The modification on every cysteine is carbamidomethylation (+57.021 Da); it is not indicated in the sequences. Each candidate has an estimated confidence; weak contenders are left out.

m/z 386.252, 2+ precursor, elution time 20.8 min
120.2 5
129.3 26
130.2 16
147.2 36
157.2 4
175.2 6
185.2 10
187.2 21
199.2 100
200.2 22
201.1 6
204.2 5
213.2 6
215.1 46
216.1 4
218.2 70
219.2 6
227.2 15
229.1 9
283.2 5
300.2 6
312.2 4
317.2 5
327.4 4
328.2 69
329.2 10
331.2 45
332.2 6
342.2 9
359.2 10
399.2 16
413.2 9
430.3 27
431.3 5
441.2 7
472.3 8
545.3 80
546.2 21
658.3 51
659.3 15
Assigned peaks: 147.2 = y1, 218.2 = y2, 331.2 = y3, 430.3 = y4, 545.3 = y5, 658.3 = y6, 227.2 = b2, 342.2 = b3, 441.2 = b4, 199.2 = a2, 413.2 = y4-NH3 or a4, 431.3 = y4 isotope, 546.2 = y5 isotope, 659.3 = y6 isotope
Proposed peptide: LLDVLAK - very strong
PTMs: none
Chemical formula: C36H66N8O10
Theoretical neutral mass: 770.4902 Da
Intensity explained: 59%
Cleavages seen: 6 of 6
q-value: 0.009
Residues whose order the peaks leave open: none

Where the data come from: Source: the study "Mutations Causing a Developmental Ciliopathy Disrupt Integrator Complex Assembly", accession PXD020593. Organisms in this study: Drosophila melanogaster and Homo sapiens. Sample details: strain: S2. The digesting enzyme was trypsin. The experiment used Orbitrap Fusion as its mass spectrometer. Fragment masses are of low resolution, good to about 0.5 m/z.